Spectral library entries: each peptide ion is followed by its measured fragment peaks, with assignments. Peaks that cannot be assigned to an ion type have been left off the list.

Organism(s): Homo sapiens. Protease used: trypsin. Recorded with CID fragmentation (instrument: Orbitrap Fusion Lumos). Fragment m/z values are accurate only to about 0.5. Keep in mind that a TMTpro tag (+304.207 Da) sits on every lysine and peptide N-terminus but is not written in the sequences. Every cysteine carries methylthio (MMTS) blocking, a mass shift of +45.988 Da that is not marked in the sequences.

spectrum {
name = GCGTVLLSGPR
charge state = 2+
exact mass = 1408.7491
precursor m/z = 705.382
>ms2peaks
	[312.14, 18] "y3-NH3"
	[362.21, 15] "b1"
	[416.19, 16] "y4"
	[511.23, 15] "b2"
	[642.43, 14] "y6"
	[669.30, 35] "b4"
	[696.38, 100] "precursor-H2O²⁺"
	[740.38, 33] "a5"
	[768.41, 31] "b5"
	[881.46, 54] "b6"
	[899.52, 34] "y9"
	[994.50, 79] "b7"
	[1048.51, 44] "y10"
	[1081.57, 42] "b8"
	[1138.72, 21] "b9"
}
Estimated confidence: 0.99

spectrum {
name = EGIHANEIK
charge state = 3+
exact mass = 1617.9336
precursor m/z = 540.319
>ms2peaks
	[371.25, 69] "b4²⁺"
	[406.72, 39] "b5²⁺"
	[451.28, 83] "y1"
	[452.27, 12] "y1 M+1"
	[463.92, 41] "b6²⁺"
	[491.21, 10] "b2"
	[528.29, 92] "b7²⁺"
	[534.53, 100] "precursor-H2O³⁺"
	[564.43, 53] "y2"
	[565.47, 9] "y2 M+1"
	[584.98, 70] "b8²⁺"
	[593.56, 8] "y8²⁺"
	[604.35, 28] "b3"
	[605.28, 6] "b3 M+1"
	[693.38, 13] "y3"
	[741.33, 11] "b4"
	[807.44, 34] "y4"
	[808.42, 6] "y4 M+1"
	[878.49, 11] "y5"
}
Estimated confidence: 0.99

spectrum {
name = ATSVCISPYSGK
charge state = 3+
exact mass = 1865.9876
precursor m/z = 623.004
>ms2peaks
	[451.35, 59] "y1"
	[471.89, 43] "y6²⁺"
	[506.93, 86] "b7²⁺"
	[508.35, 87] "y2"
	[509.33, 14] "y2 M+1"
	[546.22, 14] "b8-H2O²⁺ or b3-H2O"
	[595.34, 41] "y3"
	[617.23, 48] "precursor-H2O³⁺"
	[636.80, 27] "b9²⁺"
	[663.41, 16] "b4"
	[680.45, 100] "b10²⁺"
	[812.38, 15] "b5"
	[855.46, 45] "y5"
	[1012.48, 66] "b7"
	[1013.56, 30] "b7 M+1"
}
Estimated confidence: 0.99

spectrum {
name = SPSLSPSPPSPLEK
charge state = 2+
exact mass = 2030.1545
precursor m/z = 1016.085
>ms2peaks
	[392.30, 21] "b1"
	[451.37, 15] "y1"
	[576.29, 5] "b3"
	[580.29, 7] "y2"
	[661.36, 8] "a4"
	[689.45, 20] "b4"
	[748.32, 8] "a5"
	[776.45, 77] "b5"
	[777.39, 6] "b5 M+1"
	[790.52, 34] "y4"
	[791.59, 7] "y4 M+1"
	[820.63, 20] "y13²⁺"
	[960.45, 56] "b7"
	[974.55, 10] "y6"
	[1007.24, 22] "precursor-H2O²⁺"
	[1071.60, 100] "y7"
	[1072.48, 17] "y7 M+1"
	[1158.58, 8] "y8"
	[1223.77, 6] "b10-H2O"
	[1237.75, 4] "y9-H2O"
	[1241.60, 7] "b10"
	[1255.67, 60] "y9"
	[1256.79, 10] "y9 M+1"
	[1342.71, 25] "y10"
	[1343.78, 16] "y10 M+1"
	[1451.74, 5] "b12"
	[1580.77, 13] "b13"
	[1581.67, 6] "b13 M+1"
	[1640.01, 20] "y13"
	[1640.86, 9] "y13 M+1"
}
Estimated confidence: 0.99

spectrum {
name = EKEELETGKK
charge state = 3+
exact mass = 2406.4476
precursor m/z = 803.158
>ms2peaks
	[451.36, 75] "y1"
	[642.43, 98] "y6²⁺"
	[683.82, 100] "b6²⁺"
	[883.63, 43] "y2"
	[987.85, 69] "y9²⁺"
	[1041.60, 49] "y4"
	[1366.77, 69] "b6"
	[1367.72, 40] "b6 M+1"
}
Estimated confidence: 0.99